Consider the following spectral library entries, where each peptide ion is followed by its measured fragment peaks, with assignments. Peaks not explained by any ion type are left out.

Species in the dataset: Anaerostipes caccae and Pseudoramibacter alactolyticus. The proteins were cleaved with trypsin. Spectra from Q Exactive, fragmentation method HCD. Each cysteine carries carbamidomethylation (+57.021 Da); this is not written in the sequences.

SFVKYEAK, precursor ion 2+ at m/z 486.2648
72.081   27% (immonium V)
84.045   1% (immonium E-H2O)
84.081   37% (immonium K-NH3)
101.108   3% (immonium K)
102.055   1% (immonium E)
120.081   18% (immonium F)
129.102   62% (y1-H2O)
130.086   16% (y1-NH3)
136.076   8% (immonium Y)
147.113   22% (y1)
200.139   8% (y2-H2O)
201.123   2% (y2-NH3)
207.113   100% (a2)
218.150   28% (y2)
219.150   5% (FV-CO internal)
228.169   7% (VK internal)
235.107   37% (b2)
247.144   2% (FV internal)
293.113   3% (YE internal)
319.677   2% (y5++)
329.181   4% (y3-H2O)
334.178   2% (b3)
347.191   5% (y3)
364.147   3% (YEA internal)
369.212   5% (y6++)
391.233   1% (VKY internal)
421.207   4% (KYE internal)
442.746   4% (y7++)
462.270   1% (b4)
492.243   3% (y4-H2O)
510.255   19% (y4)
607.317   2% (b5-H2O)
620.337   3% (y5-H2O)
625.332   2% (b5)
638.350   24% (y5)
737.418   26% (y6)
754.372   4% (b6)
Est. probability: 0.99

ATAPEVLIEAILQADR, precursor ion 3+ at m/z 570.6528
155.081   32% (b2-H2O)
173.092   12% (b2)
175.119   26% (y1)
226.118   15% (b3-H2O)
227.102   31% (PE internal)
326.171   42% (PEV internal)
361.183   48% (y3)
439.257   21% (PEVL internal)
472.215   16% (y4-NH3)
489.240   73% (y4)
602.323   100% (y5)
664.375   16% (b7-H2O)
682.377   17% (b7)
715.413   40% (y6)
786.445   50% (y7)
897.486   14% (y8-H2O)
915.483   56% (y8)
1028.579   20% (y9)
1141.669   22% (y10)
Est. probability: 0.99